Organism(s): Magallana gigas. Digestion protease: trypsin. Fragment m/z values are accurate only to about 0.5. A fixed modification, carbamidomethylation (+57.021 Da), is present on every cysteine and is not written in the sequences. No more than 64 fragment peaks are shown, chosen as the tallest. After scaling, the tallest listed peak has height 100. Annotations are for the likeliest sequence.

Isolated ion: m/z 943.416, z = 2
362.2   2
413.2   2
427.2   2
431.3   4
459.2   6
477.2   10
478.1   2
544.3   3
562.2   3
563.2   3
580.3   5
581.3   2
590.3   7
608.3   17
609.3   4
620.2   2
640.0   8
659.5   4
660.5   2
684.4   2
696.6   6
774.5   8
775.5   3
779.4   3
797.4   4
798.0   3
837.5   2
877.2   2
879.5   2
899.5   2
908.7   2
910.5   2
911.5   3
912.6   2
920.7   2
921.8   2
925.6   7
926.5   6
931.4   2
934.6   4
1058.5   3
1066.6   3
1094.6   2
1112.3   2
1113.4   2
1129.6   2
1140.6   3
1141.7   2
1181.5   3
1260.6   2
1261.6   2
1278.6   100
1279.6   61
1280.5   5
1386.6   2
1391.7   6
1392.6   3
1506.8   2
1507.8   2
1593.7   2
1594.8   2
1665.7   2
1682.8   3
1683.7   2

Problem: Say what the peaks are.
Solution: b3-H2O (362.2), y4-H2O (413.2), y4 (431.3), b4-H2O (477.2), b4-H2O isotope (478.1), y5 (544.3), a5 (580.3), b5-H2O (590.3), b5 (608.3), b5 isotope (609.3), y11^2 (640.0), y6 (659.5), y6 isotope (660.5), y12^2 (696.6), y7 (774.5), y7 isotope (775.5), y14^2 (797.4), b8-H2O (931.4), p-H2O^2 (934.6), y9 (1066.6), y10 (1181.5), y11-H2O (1260.6), y11 (1278.6), y11 isotope (1279.6), y12 (1391.7), y12 isotope (1392.6), y13 (1506.8), y13 isotope (1507.8), b14-NH3 (1665.7), b14 (1682.8), b14 isotope (1683.7)

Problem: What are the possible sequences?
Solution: EYSDLPDEYDDLNLGK
How sure: 99%

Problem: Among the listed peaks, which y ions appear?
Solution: y4, y5, y6, y7, y9, y10, y11, y12, y13 and y14.